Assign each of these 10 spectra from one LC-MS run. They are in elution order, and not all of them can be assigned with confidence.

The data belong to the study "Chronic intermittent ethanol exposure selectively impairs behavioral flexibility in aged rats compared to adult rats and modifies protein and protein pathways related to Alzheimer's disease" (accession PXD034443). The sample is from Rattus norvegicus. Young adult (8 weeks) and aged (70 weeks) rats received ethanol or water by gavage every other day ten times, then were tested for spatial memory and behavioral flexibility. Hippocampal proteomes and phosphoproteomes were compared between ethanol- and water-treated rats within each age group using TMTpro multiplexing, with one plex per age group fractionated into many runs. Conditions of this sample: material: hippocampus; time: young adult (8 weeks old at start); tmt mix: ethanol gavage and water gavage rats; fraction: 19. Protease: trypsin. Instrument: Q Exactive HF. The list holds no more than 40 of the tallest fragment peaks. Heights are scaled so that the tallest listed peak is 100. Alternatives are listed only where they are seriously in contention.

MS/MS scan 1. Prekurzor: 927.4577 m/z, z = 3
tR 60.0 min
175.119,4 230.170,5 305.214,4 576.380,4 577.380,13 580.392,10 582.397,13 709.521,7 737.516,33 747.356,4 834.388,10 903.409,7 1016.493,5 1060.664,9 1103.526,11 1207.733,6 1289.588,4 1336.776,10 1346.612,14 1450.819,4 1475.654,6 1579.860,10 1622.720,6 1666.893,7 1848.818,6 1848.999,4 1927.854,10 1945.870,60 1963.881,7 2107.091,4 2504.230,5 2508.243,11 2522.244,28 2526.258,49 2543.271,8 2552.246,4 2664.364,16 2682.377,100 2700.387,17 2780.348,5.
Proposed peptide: [+304.2071]-K[+304.2071]PPEFEGGESLS[+79.9663]SGNLC[+57.0215]QR [very strong, 98%]
Order not shown by the fragments: P2-E4, L11-S12, G14-Q18
Marked peaks: y1 175.119 | y6 747.356 | y7 834.388 | b1 737.516 | b4 1060.664 | b5 1207.733 | b6 1336.776 | b8 1450.819 | b9 1579.860 | b10 1666.893 | y8-H3PO4 903.409 | y9-H3PO4 1016.493 | y10-H3PO4 1103.526 | y12-H3PO4 1289.588 | y13-H3PO4 1346.612 | y14-H3PO4 1475.654 | y15-H3PO4 1622.720 | y17-H3PO4 1848.818 | y18-H3PO4 1945.870 | b12-H3PO4 1848.999 | b15-H3PO4 2107.091 | a1 709.521 | p 2780.348 | whole tag 305.214

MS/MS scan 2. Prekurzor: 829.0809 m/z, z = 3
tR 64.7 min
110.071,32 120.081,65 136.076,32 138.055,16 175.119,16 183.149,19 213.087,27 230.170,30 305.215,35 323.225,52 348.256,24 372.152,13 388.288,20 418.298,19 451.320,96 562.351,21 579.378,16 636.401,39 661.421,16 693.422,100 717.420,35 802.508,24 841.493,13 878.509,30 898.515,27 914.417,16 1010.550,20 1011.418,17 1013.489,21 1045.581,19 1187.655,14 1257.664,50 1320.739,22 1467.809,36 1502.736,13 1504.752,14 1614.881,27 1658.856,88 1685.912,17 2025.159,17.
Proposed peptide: IGGDAATTVNNNTPDFGFGGQK[+304.2071] [weak, 60%]
Marked peaks: y1 451.320 | y2 579.378 | y3 636.401 | y4 693.422 | y2-NH3 562.351 | F immonium 120.081 | whole tag 305.215

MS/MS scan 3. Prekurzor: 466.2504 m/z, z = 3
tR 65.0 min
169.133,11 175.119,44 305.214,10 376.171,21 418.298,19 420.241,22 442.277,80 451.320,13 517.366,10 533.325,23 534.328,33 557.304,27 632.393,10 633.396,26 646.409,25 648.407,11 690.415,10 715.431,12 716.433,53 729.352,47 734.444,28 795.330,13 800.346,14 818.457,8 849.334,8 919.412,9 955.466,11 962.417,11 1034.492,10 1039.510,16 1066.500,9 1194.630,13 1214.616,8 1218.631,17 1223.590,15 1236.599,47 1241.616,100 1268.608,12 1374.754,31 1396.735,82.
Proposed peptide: [+304.2071]-LLDGDDGPLR with a sodium ion in place of a proton (+21.982 Da) (unlocalised) [strong, 90%]
Marked peaks: y1 175.119 | y4 442.277 | y5 557.304 | y7(2+) 376.171 | b1 418.298 | b3 646.409 | b6 955.466 | y8-NH3 849.334 | y9-NH3 962.417 | p 1396.735 | whole tag 305.214

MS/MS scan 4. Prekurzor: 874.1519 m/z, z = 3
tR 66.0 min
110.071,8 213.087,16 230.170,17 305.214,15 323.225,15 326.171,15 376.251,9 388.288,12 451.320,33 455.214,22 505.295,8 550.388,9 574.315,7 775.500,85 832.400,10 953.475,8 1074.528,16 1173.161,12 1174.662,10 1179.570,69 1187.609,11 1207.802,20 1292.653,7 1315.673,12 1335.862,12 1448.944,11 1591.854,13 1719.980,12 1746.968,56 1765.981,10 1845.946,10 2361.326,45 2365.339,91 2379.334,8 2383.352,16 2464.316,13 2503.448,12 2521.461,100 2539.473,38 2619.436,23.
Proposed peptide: [+304.2071]-AES[+79.9663]EELEIQK[+304.2071]PQVK[+304.2071] [strong, 95%]
Order not shown by the fragments: S3-E7, P11-Q12
Marked peaks: y1 451.320 | y2 550.388 | y4 775.500 | y5 1207.802 | y6 1335.862 | y7 1448.944 | b1 376.251 | b2 505.295 | b10 1845.946 | b3-H3PO4 574.315 | b5-H3PO4 832.400 | b7-H3PO4 1074.528 | b8-H3PO4 1187.609 | b9-H3PO4 1315.673 | whole tag 305.214

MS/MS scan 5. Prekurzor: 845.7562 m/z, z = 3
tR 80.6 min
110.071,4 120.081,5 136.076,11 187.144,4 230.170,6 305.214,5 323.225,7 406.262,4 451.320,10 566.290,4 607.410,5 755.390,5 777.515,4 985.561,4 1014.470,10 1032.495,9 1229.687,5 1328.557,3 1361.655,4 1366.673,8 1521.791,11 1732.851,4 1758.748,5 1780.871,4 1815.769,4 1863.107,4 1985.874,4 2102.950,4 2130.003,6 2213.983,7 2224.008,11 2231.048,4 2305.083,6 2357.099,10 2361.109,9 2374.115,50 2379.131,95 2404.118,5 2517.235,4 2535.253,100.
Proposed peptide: [+304.2071]-TGYESGDYEMLGEGLGVK[+304.2071] plus a sodium ion in place of a proton (+21.982 Da), site not determined [strong, 90%]
Marked peaks: y1 451.320 | y3 607.410 | y5 777.515 | y11 1521.791 | y14 1780.871 | y17 2130.003 | b1 406.262 | b4 755.390 | b7 1014.470 | b9 1328.557 | b13 1758.748 | b14 1815.769 | b16 1985.874 | p 2535.253 | Y immonium 136.076 | whole tag 305.214

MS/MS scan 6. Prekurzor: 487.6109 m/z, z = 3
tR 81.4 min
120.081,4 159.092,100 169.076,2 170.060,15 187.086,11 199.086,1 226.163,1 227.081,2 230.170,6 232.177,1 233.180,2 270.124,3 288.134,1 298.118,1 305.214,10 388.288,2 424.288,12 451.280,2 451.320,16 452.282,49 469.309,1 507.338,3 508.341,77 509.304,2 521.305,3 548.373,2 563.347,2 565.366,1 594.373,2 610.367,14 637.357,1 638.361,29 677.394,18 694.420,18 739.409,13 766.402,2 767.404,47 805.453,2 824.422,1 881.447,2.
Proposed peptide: [+304.2071]-FLEEEGK[+304.2071] selected as M+1 [moderate, 70%] / [+304.2071]-FGAADWGK[+304.2071] selected as M+1 [very weak, 5%]
Marked peaks for the first candidate: y1 451.320 | y1(2+) 226.163 | y2 508.341 | b1 452.282 | b2 565.366 | a1 424.288 | F immonium 120.081 | whole tag 305.214

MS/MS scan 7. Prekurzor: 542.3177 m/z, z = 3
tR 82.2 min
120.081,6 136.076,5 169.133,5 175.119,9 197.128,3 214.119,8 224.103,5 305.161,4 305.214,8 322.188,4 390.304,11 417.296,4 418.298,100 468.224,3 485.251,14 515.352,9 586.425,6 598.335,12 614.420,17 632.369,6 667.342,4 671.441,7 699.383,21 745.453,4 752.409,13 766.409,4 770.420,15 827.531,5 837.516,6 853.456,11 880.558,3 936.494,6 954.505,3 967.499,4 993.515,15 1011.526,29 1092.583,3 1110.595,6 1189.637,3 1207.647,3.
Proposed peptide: [+304.2071]-LPVGTT[-18.0106]ATLYFR [moderate, 80%] / [+304.2071]-LPVGT[-18.0106]TATLYFR [very weak, 10%]
Marked peaks for the first candidate: y1 175.119 | y2 322.188 | y3 485.251 | y4 598.335 | y5 699.383 | y6 770.420 | y7 853.456 | y8 954.505 | y9 1011.526 | y10 1110.595 | y11 1207.647 | b1 418.298 | b2 515.352 | b3 614.420 | b4 671.441 | y2-NH3 305.161 | y3-NH3 468.224 | y6-H2O 752.409 | y8-H2O 936.494 | y9-H2O 993.515 | y10-H2O 1092.583 | y11-H2O 1189.637 | b6-H2O 837.516 | a1 390.304 | a3 586.425 | int(PV-CO) 169.133 | int(PV) 197.128 | F immonium 120.081 | Y immonium 136.076 | whole tag 305.214

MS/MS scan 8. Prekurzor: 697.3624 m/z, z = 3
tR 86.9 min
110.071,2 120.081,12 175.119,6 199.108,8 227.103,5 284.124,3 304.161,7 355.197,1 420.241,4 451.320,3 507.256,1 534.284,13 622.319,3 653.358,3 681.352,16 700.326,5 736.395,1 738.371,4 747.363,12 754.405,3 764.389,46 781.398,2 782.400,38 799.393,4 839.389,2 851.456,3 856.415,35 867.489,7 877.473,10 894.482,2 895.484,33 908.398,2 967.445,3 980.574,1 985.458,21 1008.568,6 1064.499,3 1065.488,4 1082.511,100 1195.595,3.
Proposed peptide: [+304.2071]-DNFTLIPEGVN[-17.0265]GIEER [moderate, 70%]
Marked peaks: y1 175.119 | y2 304.161 | y6 700.326 | y7 799.393 | y8 856.415 | y9 985.458 | y10 1082.511 | y11 1195.595 | b1 420.241 | b2 534.284 | b3 681.352 | b4 782.400 | b5 895.484 | b6 1008.568 | y8-NH3 839.389 | y9-H2O 967.445 | y10-H2O 1064.499 | y10-NH3 1065.488 | b4-H2O 764.389 | b5-H2O 877.473 | a3 653.358 | a4 754.405 | a5 867.489 | a6 980.574 | int(PE-CO) 199.108 | int(PE) 227.103 | int(PEG) 284.124 | F immonium 120.081

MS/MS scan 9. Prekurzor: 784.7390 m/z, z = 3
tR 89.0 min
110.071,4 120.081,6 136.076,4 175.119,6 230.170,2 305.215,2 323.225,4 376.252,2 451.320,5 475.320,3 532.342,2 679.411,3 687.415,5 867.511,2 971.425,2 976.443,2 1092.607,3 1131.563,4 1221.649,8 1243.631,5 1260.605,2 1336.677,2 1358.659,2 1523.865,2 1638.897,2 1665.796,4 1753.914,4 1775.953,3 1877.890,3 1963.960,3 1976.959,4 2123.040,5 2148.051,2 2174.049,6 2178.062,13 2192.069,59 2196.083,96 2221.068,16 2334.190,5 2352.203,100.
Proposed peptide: [+304.2071]-AVGFVSEDEYLEIQGITR, carrying a sodium ion in place of a proton (+21.982 Da) at an undetermined site [strong, 90%]
Marked peaks: y1 175.119 | y6 687.415 | y9 1092.607 | y10 1221.649 | y11 1358.659 | y16 1877.890 | y17 1976.959 | b1 376.252 | b2 475.320 | b3 532.342 | b4 679.411 | b8 1131.563 | b9 1260.605 | b12 1665.796 | b15 1963.960 | p 2352.203 | F immonium 120.081 | Y immonium 136.076 | whole tag 305.215

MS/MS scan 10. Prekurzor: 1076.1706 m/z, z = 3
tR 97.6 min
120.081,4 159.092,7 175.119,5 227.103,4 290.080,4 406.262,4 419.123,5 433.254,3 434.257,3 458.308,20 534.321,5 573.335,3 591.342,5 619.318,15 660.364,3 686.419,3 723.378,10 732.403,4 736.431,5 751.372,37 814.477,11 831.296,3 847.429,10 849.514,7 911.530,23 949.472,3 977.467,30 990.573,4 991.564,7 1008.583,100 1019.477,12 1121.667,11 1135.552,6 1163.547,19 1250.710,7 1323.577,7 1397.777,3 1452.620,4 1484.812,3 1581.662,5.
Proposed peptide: [+304.2071]-TQGC[+57.0215]PEWC[+57.0215]EEC[+57.0215]SFELPPGALDGLLR selected as M+1 [very strong, 99%]
Order not shown by the fragments: P5-E6, G18-A19, G22-L24
Marked peaks: y1 175.119 | y4 458.308 | y5 573.335 | y6 686.419 | y8 814.477 | y9 911.530 | y10 1008.583 | y11 1121.667 | y12 1250.710 | y13 1397.777 | y14 1484.812 | b1 406.262 | b2 534.321 | b3 591.342 | b4 751.372 | b6 977.467 | b7 1163.547 | b8 1323.577 | b9 1452.620 | b10 1581.662 | y10-H2O 990.573 | y10-NH3 991.564 | a4 723.378 | a6 949.472 | a7 1135.552 | int(PE) 227.103 | int(C[+57.0215]E) 290.080 | int(C[+57.0215]EE) 419.123 | int(PEWC[+57.0215]EE) 831.296 | F immonium 120.081 | W immonium 159.092